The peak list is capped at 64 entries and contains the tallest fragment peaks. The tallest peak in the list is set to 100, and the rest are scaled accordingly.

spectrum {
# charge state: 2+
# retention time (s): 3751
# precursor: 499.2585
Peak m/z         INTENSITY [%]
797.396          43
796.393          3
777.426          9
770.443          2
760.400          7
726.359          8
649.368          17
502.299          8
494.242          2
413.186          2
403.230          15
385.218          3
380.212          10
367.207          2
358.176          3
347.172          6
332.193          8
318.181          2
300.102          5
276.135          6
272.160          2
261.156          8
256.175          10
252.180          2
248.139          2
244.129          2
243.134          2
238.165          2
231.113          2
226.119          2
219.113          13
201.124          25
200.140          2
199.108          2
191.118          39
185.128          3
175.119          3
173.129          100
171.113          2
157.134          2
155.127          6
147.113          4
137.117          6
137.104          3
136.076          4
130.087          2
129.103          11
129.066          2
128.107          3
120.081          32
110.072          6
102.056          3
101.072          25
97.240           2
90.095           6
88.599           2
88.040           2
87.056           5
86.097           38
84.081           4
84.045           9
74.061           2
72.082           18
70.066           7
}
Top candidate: SIAC[Nethylmaleimide]IETK[Label:13C(6)15N(2)] 98%
Modifications: N-ethylmaleimide on C4 and a heavy SILAC label on K8
Chemical formula: C36[13C]6H72N8[15N]2O15S
Monoisotopic mass: 996.5041 Da
Precursor error: -1.7 ppm
Explained intensity: 47%
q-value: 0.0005
Stretches of unproven order: S1-I2, C4-I5
Identified fragments:
74.061: immonium T
84.045: immonium E-H2O
86.097: immonium L/I
102.056: immonium E
137.117: y1-H2O
155.127: y1
157.134: internal IA-CO
173.129: a2
185.128: internal IA
201.124: b2
238.165: y2-H2O
243.134: internal IE
256.175: y2
272.160: b3
300.102: internal AC[Nethylmaleimide]
367.207: y3-H2O
385.218: y3
413.186: internal IAC[Nethylmaleimide]
726.359: y5
797.396: y6

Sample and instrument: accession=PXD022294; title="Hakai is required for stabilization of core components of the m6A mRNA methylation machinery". The sample under study is from Drosophila melanogaster. The sample: strain: S2R+; material: cells; silac mix: Hakai knockdown (heavy) vs lacZ control knockdown (light), forward. The sample was digested using trypsin. Mass spectrometer: Q Exactive Plus. Fragmentation method: HCD.